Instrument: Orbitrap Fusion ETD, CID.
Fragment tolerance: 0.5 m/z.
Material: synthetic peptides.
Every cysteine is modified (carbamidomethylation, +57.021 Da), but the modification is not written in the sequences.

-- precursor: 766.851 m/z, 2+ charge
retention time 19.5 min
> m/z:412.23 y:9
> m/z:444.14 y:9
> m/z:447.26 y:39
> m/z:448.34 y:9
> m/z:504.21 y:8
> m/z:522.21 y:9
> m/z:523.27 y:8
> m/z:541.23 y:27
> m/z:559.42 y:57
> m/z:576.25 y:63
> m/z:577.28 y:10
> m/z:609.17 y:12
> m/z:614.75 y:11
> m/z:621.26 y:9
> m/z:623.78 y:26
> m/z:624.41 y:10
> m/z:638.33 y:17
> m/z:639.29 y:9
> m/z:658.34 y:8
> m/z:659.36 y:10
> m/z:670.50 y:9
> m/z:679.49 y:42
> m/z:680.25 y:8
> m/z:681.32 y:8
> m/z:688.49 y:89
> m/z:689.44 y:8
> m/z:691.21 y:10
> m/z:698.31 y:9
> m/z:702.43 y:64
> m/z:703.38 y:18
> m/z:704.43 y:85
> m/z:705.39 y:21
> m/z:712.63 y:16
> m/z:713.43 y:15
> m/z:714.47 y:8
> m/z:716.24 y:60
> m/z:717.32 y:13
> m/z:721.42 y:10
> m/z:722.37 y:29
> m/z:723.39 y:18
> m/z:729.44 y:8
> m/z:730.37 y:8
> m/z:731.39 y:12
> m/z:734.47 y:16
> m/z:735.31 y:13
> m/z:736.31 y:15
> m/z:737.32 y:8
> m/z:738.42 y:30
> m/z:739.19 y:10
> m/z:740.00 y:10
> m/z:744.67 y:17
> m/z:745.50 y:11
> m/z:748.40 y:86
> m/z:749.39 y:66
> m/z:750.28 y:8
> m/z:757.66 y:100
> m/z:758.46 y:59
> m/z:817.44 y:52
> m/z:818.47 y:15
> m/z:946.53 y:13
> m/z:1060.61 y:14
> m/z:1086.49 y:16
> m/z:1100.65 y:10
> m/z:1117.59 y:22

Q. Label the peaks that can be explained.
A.
mz,ion
447.26,y4
576.25,y5 +E
704.43,y6 +K
817.44,y7 +I
946.53,y8 +E
1060.61,y9 +N
1117.59,y10 +G
559.42,y10++
623.78,y11++ +E
688.49,y12++ +E
716.24,b6
1086.49,b9 +IKE
698.31,b6-H2O
757.66,precursor-H2O++
448.34,y4 M+1
577.28,y5 M+1
705.39,y6 M+1
717.32,b6 M+1
818.47,y7 M+1

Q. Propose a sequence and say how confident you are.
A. [+42.0106]-DEEGNEIKESNAR
Certainty: 85%
Alternative assignments: anything else (prob. 15%)

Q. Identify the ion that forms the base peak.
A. The signal at m/z 757.66 is annotated precursor-H2O++: the whole peptide after loss of water.